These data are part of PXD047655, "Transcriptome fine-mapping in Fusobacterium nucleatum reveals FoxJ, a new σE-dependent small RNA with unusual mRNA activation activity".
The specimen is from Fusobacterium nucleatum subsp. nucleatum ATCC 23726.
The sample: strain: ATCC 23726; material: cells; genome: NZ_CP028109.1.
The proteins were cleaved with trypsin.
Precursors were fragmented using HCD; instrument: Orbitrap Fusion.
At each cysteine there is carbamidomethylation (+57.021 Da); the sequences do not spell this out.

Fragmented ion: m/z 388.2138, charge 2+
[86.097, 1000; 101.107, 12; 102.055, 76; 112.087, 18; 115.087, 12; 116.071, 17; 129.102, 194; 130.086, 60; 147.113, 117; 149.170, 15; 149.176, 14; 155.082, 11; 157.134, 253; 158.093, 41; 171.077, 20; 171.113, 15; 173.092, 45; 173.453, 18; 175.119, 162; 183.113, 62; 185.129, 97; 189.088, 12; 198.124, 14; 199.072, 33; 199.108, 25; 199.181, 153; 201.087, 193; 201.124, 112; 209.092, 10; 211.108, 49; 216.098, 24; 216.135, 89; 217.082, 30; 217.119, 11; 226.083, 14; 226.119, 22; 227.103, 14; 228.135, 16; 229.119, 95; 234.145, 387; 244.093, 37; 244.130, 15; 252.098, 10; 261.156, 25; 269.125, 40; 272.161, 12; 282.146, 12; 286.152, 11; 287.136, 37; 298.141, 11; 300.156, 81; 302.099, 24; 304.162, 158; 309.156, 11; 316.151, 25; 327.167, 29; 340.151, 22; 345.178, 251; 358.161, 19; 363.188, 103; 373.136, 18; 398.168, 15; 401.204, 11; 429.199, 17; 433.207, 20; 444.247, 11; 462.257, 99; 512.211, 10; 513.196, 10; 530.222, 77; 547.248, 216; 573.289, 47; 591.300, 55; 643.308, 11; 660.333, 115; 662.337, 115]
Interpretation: LAEVESK (near certain)
Mods: none
Formula: C33H58N8O13
Precursor error: +0.9 ppm
Backbone bonds with an ion: 6 of 6
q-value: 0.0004
From protein: Small ribosomal subunit protein bS6 (rpsF, Q8RIE3)
Position in protein: 72-78
Observed mass: 774.413 Da
Order not fixed by the main ion series: none
Peak labels: 86.10 imm(L/I), 234.15 y2, 157.13 a2, 345.18 y3-H2O, 129.10 y1-H2O, 201.09 int. AE, 147.11 y1, 662.34 y6, 201.12 int. EV-CO, 363.19 y3, 462.26 y4, 185.13 b2, 229.12 int. EV, 216.14 y2-H2O, 300.16 int. AEV, 102.06 imm(E), 130.09 y1-NH3, 591.30 y5, 211.11 int. EV-H2O, 573.29 y5-H2O, 173.09 int. AE-CO, 199.07 int. ES-H2O, 217.08 int. ES, 316.15 int. VES, 340.15 int. EVE-H2O, 358.16 int. EVE, 429.20 int. AEVE, 101.11 imm(K), 282.15 int. AEV-H2O, 189.09 int. ES-CO, 298.14 int. VES-H2O, 217.12 y2-NH3, 444.25 y4-H2O